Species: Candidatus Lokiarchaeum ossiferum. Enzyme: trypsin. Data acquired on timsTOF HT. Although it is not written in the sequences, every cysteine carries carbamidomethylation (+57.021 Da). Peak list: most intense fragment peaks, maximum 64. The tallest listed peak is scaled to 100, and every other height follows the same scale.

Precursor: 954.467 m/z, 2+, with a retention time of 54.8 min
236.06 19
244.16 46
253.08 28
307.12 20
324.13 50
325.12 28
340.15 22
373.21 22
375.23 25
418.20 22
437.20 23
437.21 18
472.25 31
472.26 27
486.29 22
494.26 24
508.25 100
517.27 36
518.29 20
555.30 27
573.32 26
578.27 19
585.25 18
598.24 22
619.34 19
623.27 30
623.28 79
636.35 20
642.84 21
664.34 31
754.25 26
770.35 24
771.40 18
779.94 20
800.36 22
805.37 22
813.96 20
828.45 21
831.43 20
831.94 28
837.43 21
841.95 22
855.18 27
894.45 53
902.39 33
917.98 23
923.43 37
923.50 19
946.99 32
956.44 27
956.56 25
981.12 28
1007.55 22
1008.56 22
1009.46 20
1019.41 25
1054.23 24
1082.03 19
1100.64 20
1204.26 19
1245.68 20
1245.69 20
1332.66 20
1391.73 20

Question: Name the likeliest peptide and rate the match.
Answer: DHALADFMIGTYSLPEK
Probability: 99%

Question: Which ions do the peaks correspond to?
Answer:
* 324.13 = b3
* 373.21 = y3
* 437.21 = b4
* 486.29 = y4
* 508.25 = b5
* 555.30 = y5-H2O
* 573.32 = y5
* 623.28 = b6
* 770.35 = b7
* 837.43 = y7
* 894.45 = y8
* 1007.55 = y9
* 1008.56 = y9+i